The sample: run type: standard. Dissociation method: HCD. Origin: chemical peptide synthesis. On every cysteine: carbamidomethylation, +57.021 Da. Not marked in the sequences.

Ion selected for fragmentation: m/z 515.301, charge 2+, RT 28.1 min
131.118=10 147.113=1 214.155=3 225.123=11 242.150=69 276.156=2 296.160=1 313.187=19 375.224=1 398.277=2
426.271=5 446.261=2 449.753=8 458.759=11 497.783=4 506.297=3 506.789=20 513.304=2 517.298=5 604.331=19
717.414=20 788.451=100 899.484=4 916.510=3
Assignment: LQALSAAVEK
Chance of being right: 99%
Bond coverage: 9 of 9 | Residues the ladder does not order: none
Peak annotations:
y8 788.451
b2 242.150
precursor-NH3^2 506.789
y7 717.414
b3 313.187
y6 604.331
b2-NH3 225.123
y9^2 458.759
y9-H2O^2 449.753
b4 426.271
y5 517.298
y9-NH3 899.484
a2 214.155
y9 916.510
precursor-H2O^2 506.297
y2 276.156
a4 398.277
y4 446.261
b5 513.304
y3 375.224
y1 147.113
b3-NH3 296.160